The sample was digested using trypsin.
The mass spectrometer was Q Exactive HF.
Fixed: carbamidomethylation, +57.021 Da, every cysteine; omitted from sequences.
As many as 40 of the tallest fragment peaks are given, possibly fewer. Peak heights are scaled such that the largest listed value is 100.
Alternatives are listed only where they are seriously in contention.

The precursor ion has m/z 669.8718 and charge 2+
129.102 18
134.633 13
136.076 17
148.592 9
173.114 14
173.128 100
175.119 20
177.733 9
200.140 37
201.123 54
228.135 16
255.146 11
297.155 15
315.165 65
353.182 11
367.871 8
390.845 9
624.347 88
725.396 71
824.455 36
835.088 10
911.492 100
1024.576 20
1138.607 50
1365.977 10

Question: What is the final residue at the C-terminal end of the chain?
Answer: That is arginine (R).

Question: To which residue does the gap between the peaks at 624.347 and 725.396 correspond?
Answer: That is a gap of 101.049, so it matches threonine (T) (residue mass 101.048).

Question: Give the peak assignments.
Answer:
- y1 +R, 175.119
- y6, 624.347
- y7 +T, 725.396
- y8 +V, 824.455
- y9 +S, 911.492
- y10 +L, 1024.576
- y11 +N, 1138.607
- b2 +TV, 201.123
- b3 +N, 315.165
- y2-NH3, 255.146
- b3-H2O, 297.155
- a2, 173.128
- internal-NL-CO, 200.140
- internal-NL, 228.135
- internal-PSPA, 353.182

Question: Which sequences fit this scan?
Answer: TVNLSVTPSPAPR
Est. probability: 99%
Competing matches: none

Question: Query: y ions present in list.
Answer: y1, y6, y7, y8, y9, y10 and y11.

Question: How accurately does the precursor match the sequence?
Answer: Theoretical m/z 669.8724; mass error -0.9 ppm.